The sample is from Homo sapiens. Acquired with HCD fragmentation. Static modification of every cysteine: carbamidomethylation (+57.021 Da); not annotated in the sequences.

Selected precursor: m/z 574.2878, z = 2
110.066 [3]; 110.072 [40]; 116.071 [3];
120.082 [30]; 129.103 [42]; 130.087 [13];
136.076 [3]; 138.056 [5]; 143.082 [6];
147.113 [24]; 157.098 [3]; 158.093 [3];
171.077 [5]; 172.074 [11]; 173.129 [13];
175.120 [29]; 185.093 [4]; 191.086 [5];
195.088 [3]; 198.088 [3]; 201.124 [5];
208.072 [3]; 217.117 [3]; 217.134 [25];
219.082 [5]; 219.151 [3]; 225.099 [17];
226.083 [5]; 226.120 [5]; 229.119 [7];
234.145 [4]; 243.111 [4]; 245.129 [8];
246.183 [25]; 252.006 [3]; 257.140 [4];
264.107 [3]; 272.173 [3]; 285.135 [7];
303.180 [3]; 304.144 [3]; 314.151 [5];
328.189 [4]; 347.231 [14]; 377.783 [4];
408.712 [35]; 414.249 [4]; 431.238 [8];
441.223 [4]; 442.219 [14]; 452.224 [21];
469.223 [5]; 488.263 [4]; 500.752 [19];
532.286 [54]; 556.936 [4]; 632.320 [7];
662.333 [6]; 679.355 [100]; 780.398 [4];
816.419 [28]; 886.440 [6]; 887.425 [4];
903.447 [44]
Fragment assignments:
| m/z | ion |
|---|---|
| 679.355 | y5 |
| 532.286 | y4 |
| 903.447 | y7 |
| 110.072 | immonium H |
| 408.712 | y6^2 |
| 120.082 | immonium F |
| 175.120 | y1 |
| 816.419 | y6 |
| 217.134 | a2 |
| 452.224 | y7^2 |
| 500.752 | y8^2 |
| 225.099 | int(SH) |
| 245.129 | b2 |
| 431.238 | y3 |
| 285.135 | int(HF) |
| 662.333 | y5-NH3 |
| 314.151 | b3-H2O |
| 469.223 | b4 |
| 257.140 | int(HF-CO) |
| 441.223 | a4 |
| 185.093 | int(PS) |
| 157.098 | int(PS-CO) |
| 303.180 | y2 |
| 158.093 | y1-NH3 |
Best match: FPSHFTQQR
Estimated confidence: 99%
Other possibilities: none
Formula: C52H74N16O14
Neutral mass: 1146.561 Da
Stretches of unproven order: none